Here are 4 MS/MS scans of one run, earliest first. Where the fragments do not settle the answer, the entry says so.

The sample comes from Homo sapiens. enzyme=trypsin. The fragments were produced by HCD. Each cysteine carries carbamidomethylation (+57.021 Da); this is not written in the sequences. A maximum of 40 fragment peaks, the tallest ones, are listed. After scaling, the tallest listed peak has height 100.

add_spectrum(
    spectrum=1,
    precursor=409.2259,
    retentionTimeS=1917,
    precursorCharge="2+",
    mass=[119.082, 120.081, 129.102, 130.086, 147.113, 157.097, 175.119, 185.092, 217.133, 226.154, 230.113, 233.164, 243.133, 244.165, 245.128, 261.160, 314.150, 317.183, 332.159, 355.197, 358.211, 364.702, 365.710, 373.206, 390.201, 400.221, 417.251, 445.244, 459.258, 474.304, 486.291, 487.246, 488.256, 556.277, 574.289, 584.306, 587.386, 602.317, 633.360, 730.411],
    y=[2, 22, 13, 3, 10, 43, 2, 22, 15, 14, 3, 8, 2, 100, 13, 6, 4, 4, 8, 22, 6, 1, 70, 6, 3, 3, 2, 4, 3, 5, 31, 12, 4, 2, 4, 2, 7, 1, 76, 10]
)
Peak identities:
ion	m/z
F immonium	120.081
y1-H2O	129.102
y1-NH3	130.086
y1	147.113
a2	157.097
b2	185.092
PF-CO internal	217.133
y2-H2O	226.154
FL-CO internal	233.164
LQ(deam) internal	243.133
y2	244.165
PF internal	245.128
FL internal	261.160
b3-H2O	314.150
y5²⁺	317.183
b3	332.159
y3-H2O	355.197
PFL internal	358.211
y6²⁺	365.710
y3	373.206
FLQ(deam) internal	390.201
parent-H2O²⁺	400.221
a4	417.251
b4	445.244
y4	486.291
b5-H2O	556.277
b5	574.289
PFLQ(deam)P internal	584.306
y5	633.360
y6	730.411
Peptide call: SPFLQ(deam)PK 0.99

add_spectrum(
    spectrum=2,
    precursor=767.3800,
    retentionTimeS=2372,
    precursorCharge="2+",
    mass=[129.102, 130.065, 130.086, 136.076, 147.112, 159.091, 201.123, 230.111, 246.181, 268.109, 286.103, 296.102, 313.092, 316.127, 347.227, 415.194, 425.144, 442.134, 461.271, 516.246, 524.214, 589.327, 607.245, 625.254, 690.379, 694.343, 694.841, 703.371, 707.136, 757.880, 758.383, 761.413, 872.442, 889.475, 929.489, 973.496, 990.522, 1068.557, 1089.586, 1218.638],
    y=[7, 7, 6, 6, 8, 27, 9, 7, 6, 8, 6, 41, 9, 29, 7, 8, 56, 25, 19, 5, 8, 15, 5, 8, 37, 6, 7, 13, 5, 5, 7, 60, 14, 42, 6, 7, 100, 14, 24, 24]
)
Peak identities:
ion	m/z
y1-H2O	129.102
y1-NH3	130.086
y1	147.112
W immonium	159.091
VT internal	201.123
TQ internal	230.111
y2	246.181
b2	316.127
y3	347.227
WEV internal	415.194
y4	461.271
WEVT internal	516.246
y5	589.327
y6	690.379
y12-NH3²⁺	694.343
y12-NH3²⁺ iso1	694.841
parent-H2O²⁺	758.383
y7	761.413
y8-NH3	872.442
y8	889.475
y9-NH3	973.496
y9	990.522
y10	1089.586
y11	1218.638
Peptide call: Q(deam)WEVTQATQNTVK 0.99

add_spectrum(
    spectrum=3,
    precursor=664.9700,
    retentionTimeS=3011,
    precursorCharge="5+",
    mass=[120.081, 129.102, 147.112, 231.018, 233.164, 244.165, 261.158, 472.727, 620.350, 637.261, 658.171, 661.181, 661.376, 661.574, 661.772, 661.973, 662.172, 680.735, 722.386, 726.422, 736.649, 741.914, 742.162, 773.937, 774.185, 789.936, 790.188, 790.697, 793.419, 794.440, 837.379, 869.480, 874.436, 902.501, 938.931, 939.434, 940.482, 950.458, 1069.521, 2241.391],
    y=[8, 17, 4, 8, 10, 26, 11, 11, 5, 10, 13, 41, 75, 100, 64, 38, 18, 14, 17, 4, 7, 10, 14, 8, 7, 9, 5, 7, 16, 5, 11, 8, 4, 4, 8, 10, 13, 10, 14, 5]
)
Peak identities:
ion	m/z
F immonium	120.081
y1-H2O	129.102
y1	147.112
y2	261.158
parent-H2O⁵⁺	661.181
parent-NH3⁵⁺	661.376
parent-NH3⁵⁺ iso1	661.574
parent-NH3⁵⁺ iso2	661.772
parent-NH3⁵⁺ iso3	661.973
y18³⁺	680.735
y19³⁺	726.422
Peptide call: QVKPYVEEGLHPQIIIRAFRTATQLAVNK picked at isotope +1 0.20; else QVKPYVEEGLHPQIIIRAFRTATQ(deam)LAVNK 0.15; else QVKPYVEEGLHPQ(deam)IIIRAFRTATQLAVNK 0.15; else Q(deam)VKPYVEEGLHPQIIIRAFRTATQLAVNK 0.05

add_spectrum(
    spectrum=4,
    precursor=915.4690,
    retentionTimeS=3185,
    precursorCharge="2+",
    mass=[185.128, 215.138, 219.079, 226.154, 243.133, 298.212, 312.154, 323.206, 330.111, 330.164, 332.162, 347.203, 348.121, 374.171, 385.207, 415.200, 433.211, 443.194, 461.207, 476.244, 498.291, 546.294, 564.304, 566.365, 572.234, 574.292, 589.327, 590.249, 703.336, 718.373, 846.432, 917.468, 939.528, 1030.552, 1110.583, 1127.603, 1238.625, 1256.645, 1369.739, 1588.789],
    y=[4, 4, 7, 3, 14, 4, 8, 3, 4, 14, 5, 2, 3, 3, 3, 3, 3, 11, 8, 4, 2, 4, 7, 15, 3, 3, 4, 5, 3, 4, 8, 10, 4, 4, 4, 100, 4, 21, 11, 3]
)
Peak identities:
ion	m/z
LA internal	185.128
a2	215.138
SM internal	219.079
b2	243.133
b3-H2O	312.154
ESM-H2O internal	330.111
b3	330.164
SML internal	332.162
y3	347.203
ESM internal	348.121
MLQ(deam) internal	374.171
a4	433.211
b4-H2O	443.194
b4	461.207
y4	476.244
a5	546.294
y10²⁺	564.304
b5	574.292
y5	589.327
b6	703.336
y6	718.373
y7	846.432
y8	917.468
y9	1030.552
y10-NH3	1110.583
y10	1127.603
y11-H2O	1238.625
y11	1256.645
y12	1369.739
Peptide call: LESMLQ(deam)PLAQELEATR 0.99